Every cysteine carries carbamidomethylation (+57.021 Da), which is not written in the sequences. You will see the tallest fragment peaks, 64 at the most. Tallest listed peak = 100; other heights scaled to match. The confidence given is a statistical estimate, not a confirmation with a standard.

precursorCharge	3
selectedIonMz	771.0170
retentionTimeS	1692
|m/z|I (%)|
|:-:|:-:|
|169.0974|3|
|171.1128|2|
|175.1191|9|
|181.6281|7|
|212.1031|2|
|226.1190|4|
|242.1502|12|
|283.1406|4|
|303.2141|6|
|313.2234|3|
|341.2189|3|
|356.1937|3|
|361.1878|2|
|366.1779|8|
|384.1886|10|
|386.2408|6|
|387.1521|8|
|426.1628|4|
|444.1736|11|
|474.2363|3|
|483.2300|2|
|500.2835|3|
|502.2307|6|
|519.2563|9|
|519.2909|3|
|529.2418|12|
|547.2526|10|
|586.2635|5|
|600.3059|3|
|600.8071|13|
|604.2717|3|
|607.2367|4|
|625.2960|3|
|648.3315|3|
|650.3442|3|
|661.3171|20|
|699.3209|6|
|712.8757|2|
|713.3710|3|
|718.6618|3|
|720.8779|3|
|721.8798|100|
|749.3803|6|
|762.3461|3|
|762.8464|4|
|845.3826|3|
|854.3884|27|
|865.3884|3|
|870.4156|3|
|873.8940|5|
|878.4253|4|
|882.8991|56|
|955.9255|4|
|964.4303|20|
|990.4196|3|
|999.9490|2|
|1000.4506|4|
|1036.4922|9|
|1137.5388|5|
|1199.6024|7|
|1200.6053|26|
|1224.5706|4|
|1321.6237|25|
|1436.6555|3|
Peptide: TGGPAYGPSSDPSTASETESEKR (prob. 0.99)
Modified residues: none
Elemental formula: C94H147N27O41
Monoisotopic mass: 2310.0248 Da
Precursor error: +1.9 ppm
Intensity explained: 57%
Cleavages seen: 18 of 22
Precursor neutral mass: 2310.029 Da
Stretches of unproven order: T1-G3, P8-S9, S20-E21
Fragment matches: {"y1": 175.1191, "y2": 303.2141, "y4": 519.2909, "y5": 648.3315, "y6": 749.3803, "y7": 878.4253, "y8++": 483.2300, "y9": 1036.4922, "y10": 1137.5388, "y11": 1224.5706, "y12": 1321.6237, "y12++": 661.3171, "y13": 1436.6555, "y14++": 762.3461, "y16++": 854.3884, "y17++": 882.8991, "y18++": 964.4303, "y19++": 999.9490, "y20+++": 699.3209, "b5": 384.1886, "b6": 547.2526, "b7": 604.2717, "b11": 990.4196, "y16-H2O++": 845.3826, "y17-H2O++": 873.8940, "y18-NH3++": 955.9255, "b5-H2O": 366.1779, "b6-H2O": 529.2418, "b7-H2O": 586.2635, "a5": 356.1937, "a6": 519.2563, "PA internal": 169.0974, "GGP internal": 212.1031, "GPA internal": 226.1190, "GGPA internal": 283.1406, "PSSD internal": 387.1521, "y14++ isotope": 762.8464, "y19++ isotope": 1000.4506}

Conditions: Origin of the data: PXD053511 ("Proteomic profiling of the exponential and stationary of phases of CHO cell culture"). Derived from Cricetulus griseus. Sample conditions: strain: CHO-K1GS (non-antibody producing); material: cell pellet; medium: CD FortiCHO with 4 mM L-glutamine; treatment: cycloheximide before harvest; dose: 100 µg/ml for 5 min; time: 96 h (exponential phase). For digestion, trypsin was used. Run on Orbitrap Eclipse, fragmented with HCD.